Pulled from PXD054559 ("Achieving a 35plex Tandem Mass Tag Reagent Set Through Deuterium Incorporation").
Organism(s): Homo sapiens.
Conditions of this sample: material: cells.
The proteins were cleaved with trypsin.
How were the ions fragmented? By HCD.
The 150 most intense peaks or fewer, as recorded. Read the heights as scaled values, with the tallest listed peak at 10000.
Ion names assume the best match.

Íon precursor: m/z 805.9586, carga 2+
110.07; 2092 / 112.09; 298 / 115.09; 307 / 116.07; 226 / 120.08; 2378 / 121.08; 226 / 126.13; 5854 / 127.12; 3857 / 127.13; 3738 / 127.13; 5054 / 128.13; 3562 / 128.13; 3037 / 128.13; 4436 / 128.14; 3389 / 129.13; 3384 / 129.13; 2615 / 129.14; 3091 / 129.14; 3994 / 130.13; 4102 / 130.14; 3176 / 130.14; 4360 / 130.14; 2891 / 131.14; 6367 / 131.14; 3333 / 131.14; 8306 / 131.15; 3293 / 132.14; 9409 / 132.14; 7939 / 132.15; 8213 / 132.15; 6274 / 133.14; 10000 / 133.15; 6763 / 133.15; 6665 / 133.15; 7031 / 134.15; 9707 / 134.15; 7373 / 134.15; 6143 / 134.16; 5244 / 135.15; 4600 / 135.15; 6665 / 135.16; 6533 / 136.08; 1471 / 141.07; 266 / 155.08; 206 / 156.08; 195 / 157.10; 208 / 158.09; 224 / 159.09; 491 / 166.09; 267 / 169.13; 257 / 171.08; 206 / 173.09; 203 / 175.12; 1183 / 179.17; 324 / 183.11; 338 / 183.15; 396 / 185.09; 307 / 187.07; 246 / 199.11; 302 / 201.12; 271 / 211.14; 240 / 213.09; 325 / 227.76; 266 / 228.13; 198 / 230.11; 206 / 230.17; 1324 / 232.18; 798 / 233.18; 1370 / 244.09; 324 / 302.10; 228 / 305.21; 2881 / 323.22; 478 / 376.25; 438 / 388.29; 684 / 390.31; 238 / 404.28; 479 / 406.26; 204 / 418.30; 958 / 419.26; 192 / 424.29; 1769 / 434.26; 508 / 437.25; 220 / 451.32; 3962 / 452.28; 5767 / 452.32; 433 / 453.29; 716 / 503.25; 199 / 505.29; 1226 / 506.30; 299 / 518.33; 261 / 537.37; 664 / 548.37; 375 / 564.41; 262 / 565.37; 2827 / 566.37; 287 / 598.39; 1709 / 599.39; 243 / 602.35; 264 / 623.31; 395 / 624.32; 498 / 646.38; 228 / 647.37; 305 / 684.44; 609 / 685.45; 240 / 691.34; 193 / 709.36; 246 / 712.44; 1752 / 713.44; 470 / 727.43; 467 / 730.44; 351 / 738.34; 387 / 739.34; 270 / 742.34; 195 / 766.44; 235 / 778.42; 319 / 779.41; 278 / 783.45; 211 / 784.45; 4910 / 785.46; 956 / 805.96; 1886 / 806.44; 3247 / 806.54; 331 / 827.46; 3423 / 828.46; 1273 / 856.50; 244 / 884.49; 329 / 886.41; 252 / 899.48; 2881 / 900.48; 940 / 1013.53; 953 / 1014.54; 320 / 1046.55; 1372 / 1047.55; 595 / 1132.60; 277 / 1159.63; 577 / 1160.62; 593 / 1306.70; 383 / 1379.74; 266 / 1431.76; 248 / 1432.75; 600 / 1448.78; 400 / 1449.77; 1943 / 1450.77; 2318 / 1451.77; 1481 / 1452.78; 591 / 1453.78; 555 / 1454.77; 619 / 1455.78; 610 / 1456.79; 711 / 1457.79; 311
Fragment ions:
* 451.32 = y1 +K[+304.2071]
* 598.39 = y2 +F
* 727.43 = y3 +E
* 784.45 = y4 +G
* 899.48 = y5 +N[+0.9840]
* 1046.55 = y6 +F
* 1159.63 = y7 +I
* 452.28 = b1 +[+304.2071]-F
* 565.37 = b2 +I
* 712.44 = b3 +F
* 827.46 = b4 +N[+0.9840]
* 884.49 = b5 +G
* 1013.53 = b6 +E
* 766.44 = y4-H2O
* 424.29 = a1
* 537.37 = a2
* 684.44 = a3
* 805.96 = precursor^2
* 187.07 = int. GE
* 302.10 = int. N[+0.9840]GE
* 120.08 = imm. F
* 305.21 = tag ion
* 126.13 = reporter
* 127.12 = reporter
* 127.13 = reporter
* 127.13 = reporter
* 128.13 = reporter
* 128.13 = reporter
* 128.13 = reporter
* 128.14 = reporter
* 129.13 = reporter
* 129.13 = reporter
* 129.14 = reporter
* 129.14 = reporter
* 130.13 = reporter
* 130.14 = reporter
* 130.14 = reporter
* 130.14 = reporter
* 131.14 = reporter
* 131.14 = reporter
* 131.14 = reporter
* 131.15 = reporter
* 132.14 = reporter
* 132.14 = reporter
* 132.15 = reporter
* 132.15 = reporter
* 133.14 = reporter
* 133.15 = reporter
* 133.15 = reporter
* 133.15 = reporter
* 134.15 = reporter
* 134.15 = reporter
* 134.15 = reporter
* 134.16 = reporter
* 135.15 = reporter
* 135.15 = reporter
* 135.16 = reporter
* 121.08 = imm. F 13C
* 452.32 = y1 13C
* 453.29 = b1 13C
* 566.37 = b2 13C
* 599.39 = y2 13C
* 685.45 = a3 13C
* 713.44 = b3 13C
* 785.46 = y4 13C
* 828.46 = b4 13C
* 900.48 = y5 13C
* 1014.54 = b6 13C
* 1047.55 = y6 13C
Likeliest peptide: [+304.2071]-FIFN[+0.9840]GEFK[+304.2071]
Chance of being right: 0.99
Mods: a TMTpro tag on the N-terminus, deamidation on N4 and a TMTpro tag on K8
Formula: C66[13C]14H117N11[15N]4O19
Calculated monoisotopic mass: 1609.9001 Da
Precursor error: +1.6 ppm
Matched intensity: 85%
Cleavages seen: 7 of 7
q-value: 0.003
Protein match: Cullin-4A (CUL4A, Q13619)
Residues: 654-661
Protein's organism: Homo sapiens
Order not fixed by the main ion series: none